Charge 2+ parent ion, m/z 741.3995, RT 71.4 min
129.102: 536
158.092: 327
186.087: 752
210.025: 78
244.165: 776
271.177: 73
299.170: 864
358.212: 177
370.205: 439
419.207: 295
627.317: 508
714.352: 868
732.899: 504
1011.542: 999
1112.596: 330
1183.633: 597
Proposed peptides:
- NALATPKDIAENPK | 90%
Mods: none
Elemental formula: C64H108N18O22
Error: -2.8 ppm
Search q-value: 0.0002
From protein: NLPA lipoprotein (plpB, Q88CL5)
Organism: Pseudomonas putida
Measured neutral mass: 1480.784 Da
Order not shown by the fragments: N1-A2, P6-E11, P13-K14
Matched peaks: 1011.542 -> y9, 299.170 -> b3, 244.165 -> y2, 186.087 -> b2, 1183.633 -> y11, 129.102 -> y1-H2O, 732.899 -> precursor-NH3 2+, 370.205 -> b4, 1112.596 -> y10, 158.092 -> a2, 358.212 -> y3, 271.177 -> a3

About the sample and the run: The sample was prepared from Pseudomonas putida KT2440. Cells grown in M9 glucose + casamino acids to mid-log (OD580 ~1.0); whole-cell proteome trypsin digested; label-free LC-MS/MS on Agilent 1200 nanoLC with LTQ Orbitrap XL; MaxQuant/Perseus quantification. The sample: strain: PaW85 (KT2440 isogenic); material: whole cells; genotype: wild type; medium: M9 glucose + casamino acids; time: mid-log phase. Protein cleavage by trypsin. Analysis was carried out on LTQ Orbitrap XL.